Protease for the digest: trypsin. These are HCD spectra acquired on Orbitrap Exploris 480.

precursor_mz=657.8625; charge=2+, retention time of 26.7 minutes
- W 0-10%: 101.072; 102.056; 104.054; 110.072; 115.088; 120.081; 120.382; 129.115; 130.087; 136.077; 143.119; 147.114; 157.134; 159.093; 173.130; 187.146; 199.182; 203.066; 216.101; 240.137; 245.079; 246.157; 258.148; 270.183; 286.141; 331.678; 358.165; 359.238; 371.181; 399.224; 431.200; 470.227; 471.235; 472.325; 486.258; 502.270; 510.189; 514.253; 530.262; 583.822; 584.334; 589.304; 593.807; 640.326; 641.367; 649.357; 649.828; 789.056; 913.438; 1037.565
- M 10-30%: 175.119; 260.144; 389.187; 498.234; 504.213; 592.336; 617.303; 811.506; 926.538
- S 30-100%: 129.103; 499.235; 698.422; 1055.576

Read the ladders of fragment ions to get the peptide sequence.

Charge 2+ and m/z 657.8625 put the neutral mass of the precursor at 1313.710 Da.

Take water plus a proton (19.018) as the start and read the y series from the C-terminus:
y1 175.119: +156.101 = R
y2 246.157: +71.038 = A
y3 359.238: +113.081 = L/I
y4 472.325: +113.087 = L/I
y6 698.422: +226.097 = a gap that may be E + P (this step gives no order)
y7 811.506: +113.084 = L/I
y8 926.538: +115.032 = D
y9 1055.576: +129.038 = E
Step from the final y ion to the whole peptide (MH+): 259.14 = a gap that may be K + M (this step gives no order)

The b ions, taken from the N-terminus, build up from a proton (1.007):
b2 260.144: +259.137 = a gap that may be K + M (this step gives no order)
b3 389.187: +129.043 = E
b4 504.213: +115.026 = D
b5 617.303: +113.090 = L/I

These singly charged ions give only part of the sequence: <259.137>EDL<226.097>LLAR. I and L are not distinguished.

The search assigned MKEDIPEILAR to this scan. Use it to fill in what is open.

The gap of 259.137 is MK, calculated 259.135.
The gap of 226.097 is PE, calculated 226.095.
Whole peptide: calculated 1313.701 Da, measured 1313.710.

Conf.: 0.99
Fragment ions:
ion	m/z
imm. E	102.06
imm. M	104.05
imm. R	129.12
y(1)	175.12
internal ED	245.08
y(2)	246.16
b(2)	260.14
internal EDI	358.17
y(3)	359.24
b(3)-H2O	371.18
b(3)	389.19
b(8)-NH3 2+	470.23
y(4)	472.33
internal KEDI	486.26
b(4)	504.21
y(10)-NH3 2+	583.82
y(5)-NH3	584.33
a(5)	589.30
y(10) 2+	592.34
b(5)	617.30
y(6)	698.42
y(7)	811.51
y(8)	926.54
y(9)-H2O	1037.57
y(9)	1055.58